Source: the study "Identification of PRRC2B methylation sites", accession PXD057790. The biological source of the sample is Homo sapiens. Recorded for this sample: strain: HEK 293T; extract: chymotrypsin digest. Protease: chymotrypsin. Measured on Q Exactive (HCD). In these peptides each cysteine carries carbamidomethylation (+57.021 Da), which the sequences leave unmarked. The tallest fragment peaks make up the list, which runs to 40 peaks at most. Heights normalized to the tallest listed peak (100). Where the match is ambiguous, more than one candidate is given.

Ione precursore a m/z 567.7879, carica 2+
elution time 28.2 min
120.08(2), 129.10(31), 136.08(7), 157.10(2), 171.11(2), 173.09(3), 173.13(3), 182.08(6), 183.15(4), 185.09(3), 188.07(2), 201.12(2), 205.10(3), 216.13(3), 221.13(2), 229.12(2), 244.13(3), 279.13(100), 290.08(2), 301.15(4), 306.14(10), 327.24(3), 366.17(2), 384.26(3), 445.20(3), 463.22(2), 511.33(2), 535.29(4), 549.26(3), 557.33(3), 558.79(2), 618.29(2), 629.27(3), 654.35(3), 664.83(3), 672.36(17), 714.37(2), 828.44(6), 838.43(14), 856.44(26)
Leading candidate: KVVETDPSPY
Probability: 0.99
Next best: none found
Mods: none | Monoisotopic mass: 1133.5605 Da | Precursor mass error: +0.7 ppm | Intensity explained: 67% | Cleavages seen: 6 of 9 | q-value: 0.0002 | Protein match: Transitional endoplasmic reticulum ATPase (VCP, P55072) | Measured neutral mass: 1133.561 Da | Order taken from the database: K1-V3, E4-T5
Assigned peaks: 279.13 y2, 856.44 b8, 672.36 b6, 838.43 b8-H2O, 136.08 Y immonium, 182.08 y1, 828.44 a8, 557.33 b5, 327.24 b3, 654.35 b6-H2O, 185.09 int PS, 463.22 y4, 229.12 int VE, 366.17 y3, 157.10 int PS-CO, 558.79 prec-H2O++, 201.12 int VE-CO